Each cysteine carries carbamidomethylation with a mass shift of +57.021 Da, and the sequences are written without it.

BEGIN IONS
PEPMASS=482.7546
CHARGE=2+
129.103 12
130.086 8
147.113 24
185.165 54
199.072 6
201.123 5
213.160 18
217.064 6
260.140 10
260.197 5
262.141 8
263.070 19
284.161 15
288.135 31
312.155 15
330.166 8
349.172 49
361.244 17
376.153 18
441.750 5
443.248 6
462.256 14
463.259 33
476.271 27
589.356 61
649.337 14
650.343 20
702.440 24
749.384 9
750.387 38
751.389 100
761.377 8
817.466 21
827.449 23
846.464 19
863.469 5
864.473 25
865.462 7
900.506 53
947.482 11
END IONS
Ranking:
1) M(+15.99)DILDTLK, 0.98
Formula: C41H73N9O15S
Calculated monoisotopic mass: 963.4947 Da
Intensity explained: 32%
Bond coverage: 7 of 7
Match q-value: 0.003
Precursor neutral mass: 963.495 Da
Fragment matches: 589.356 y5 | 476.271 y4 | 702.440 y6 | 147.113 y1 | 817.466 y7 | 263.070 b2 | 376.153 b3 | 361.244 y3 | 312.155 b3-CH4SO | 129.103 y1-H2O | 130.086 y1-NH3 | 330.166 LDT internal | 199.072 b2-CH4SO | 443.248 ILDT internal | 260.197 y2

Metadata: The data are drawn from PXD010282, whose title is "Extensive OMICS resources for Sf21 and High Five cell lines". Species listed for the study: Spodoptera frugiperda and Trichoplusia ni. The sample: strain: High Five; material: cells; extract: tryptic peptides, high pH reversed-phase prefractionated; method: MaxQuant Andromeda peak list, HCD FTMS. Cleaved with trypsin. Fragment m/z values are singly charged equivalents where a charge could be assigned, and as recorded otherwise.